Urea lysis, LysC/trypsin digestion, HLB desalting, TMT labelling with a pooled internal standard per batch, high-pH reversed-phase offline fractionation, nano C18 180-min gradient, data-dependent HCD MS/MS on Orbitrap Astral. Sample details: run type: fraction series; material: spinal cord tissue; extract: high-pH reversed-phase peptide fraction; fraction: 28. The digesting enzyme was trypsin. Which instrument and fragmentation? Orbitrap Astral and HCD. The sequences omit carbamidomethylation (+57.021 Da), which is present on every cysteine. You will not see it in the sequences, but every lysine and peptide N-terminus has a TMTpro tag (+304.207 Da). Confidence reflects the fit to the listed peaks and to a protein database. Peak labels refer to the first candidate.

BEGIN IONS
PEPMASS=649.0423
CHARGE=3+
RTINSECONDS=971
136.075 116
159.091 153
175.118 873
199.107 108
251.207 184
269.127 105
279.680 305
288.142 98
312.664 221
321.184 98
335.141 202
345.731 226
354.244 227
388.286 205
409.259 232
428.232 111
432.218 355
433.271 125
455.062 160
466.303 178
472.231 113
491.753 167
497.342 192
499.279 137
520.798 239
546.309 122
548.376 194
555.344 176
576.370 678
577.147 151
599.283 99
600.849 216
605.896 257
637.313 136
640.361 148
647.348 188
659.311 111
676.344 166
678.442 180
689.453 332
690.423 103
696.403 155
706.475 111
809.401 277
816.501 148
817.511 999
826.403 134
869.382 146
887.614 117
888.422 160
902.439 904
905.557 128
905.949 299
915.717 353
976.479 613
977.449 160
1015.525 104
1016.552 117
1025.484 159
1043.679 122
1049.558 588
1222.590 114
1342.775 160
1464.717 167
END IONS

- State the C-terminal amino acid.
  R (arginine).

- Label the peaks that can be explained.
  m/z 175.118: y1 +R
m/z 432.218: y4 +GAE
m/z 676.344: y6 +ML
m/z 902.439: y8 +PE
m/z 1015.525: y9 +L
m/z 576.370: b3 +ASL
m/z 689.453: b4 +L
m/z 817.511: b5 +Q
m/z 1043.679: b7 +IL
m/z 659.311: y6-NH3
m/z 548.376: a3
m/z 599.283: internal-PEMLGA

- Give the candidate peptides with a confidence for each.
  ASLLQILPEMLGAER
Posterior probability: 0.99
Other possibilities: none

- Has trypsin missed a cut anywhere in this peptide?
  No missed sites.

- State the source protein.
  Urotensin-2 (UTS2, O95399), residues 50 to 64.

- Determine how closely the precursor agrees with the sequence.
  m/z calculated: 649.0419. Resulting error: +0.6 ppm.

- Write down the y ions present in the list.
  y1, y4, y6, y8 and y9.